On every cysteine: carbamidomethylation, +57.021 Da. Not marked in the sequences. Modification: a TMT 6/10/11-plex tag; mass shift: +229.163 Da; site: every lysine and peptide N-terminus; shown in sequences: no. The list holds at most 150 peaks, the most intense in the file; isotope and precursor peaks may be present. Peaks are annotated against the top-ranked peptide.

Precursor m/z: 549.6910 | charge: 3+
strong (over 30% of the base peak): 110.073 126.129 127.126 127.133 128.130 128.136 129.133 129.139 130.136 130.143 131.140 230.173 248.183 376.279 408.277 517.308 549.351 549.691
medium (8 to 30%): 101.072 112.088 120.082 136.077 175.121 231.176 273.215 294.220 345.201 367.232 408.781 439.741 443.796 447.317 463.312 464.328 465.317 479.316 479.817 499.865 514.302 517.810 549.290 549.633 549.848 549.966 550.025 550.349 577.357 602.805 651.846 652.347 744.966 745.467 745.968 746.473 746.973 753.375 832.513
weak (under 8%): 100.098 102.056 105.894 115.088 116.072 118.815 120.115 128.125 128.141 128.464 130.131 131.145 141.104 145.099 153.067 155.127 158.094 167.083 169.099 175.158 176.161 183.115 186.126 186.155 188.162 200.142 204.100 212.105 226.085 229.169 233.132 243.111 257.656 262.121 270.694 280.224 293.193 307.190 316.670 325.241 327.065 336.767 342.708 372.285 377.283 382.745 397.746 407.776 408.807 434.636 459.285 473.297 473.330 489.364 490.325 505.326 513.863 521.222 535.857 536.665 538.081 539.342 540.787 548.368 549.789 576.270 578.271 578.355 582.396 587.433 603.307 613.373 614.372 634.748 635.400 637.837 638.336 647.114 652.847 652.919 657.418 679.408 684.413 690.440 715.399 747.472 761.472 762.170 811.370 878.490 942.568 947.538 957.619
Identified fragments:
* 376.279 = y1
* 490.325 = y2
* 577.357 = y3
* 690.440 = y4
* 761.472 = y5
* 832.513 = y6
* 947.538 = y7
* 587.433 = b1
* 294.220 = b1^2
* 408.277 = b3^2
* 443.796 = b4^2
* 957.619 = b5
* 479.316 = b5^2
* 535.857 = b6^2
* 473.297 = y2-17
* 549.691 = precursor^3
* 230.173 = tag ion
* 126.129 = reporter ion
* 127.126 = reporter ion
* 127.133 = reporter ion
* 128.125 = reporter ion
* 128.130 = reporter ion
* 128.136 = reporter ion
* 128.141 = reporter ion
* 129.133 = reporter ion
* 129.139 = reporter ion
* 130.131 = reporter ion
* 130.136 = reporter ion
* 130.143 = reporter ion
* 131.140 = reporter ion
* 131.145 = reporter ion
* 231.176 = tag ion+i
* 377.283 = y1+i
* 408.781 = b3^2+i
* 479.817 = b5^2+i
* 578.355 = y3+i
Ranked matches:
  KIDAAISNK	near certain, 99%
Modifications: only the fixed ones | Chemical formula: C65[13C]12H134N15[15N]3O20 | Precursor error: +10.7 ppm | Matched intensity: 57% | Backbone bonds with an ion: 8 of 8 | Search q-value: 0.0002 | Neutral mass: 1646.051 Da

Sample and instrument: Experimental condition: organism: Mus musculus; material: skin; treatment: vehicle (propylene glycol, ethanol, water); time: 1 week; fraction: 4. Digested with trypsin. Fragmentation was carried out by HCD, with Q Exactive as the instrument.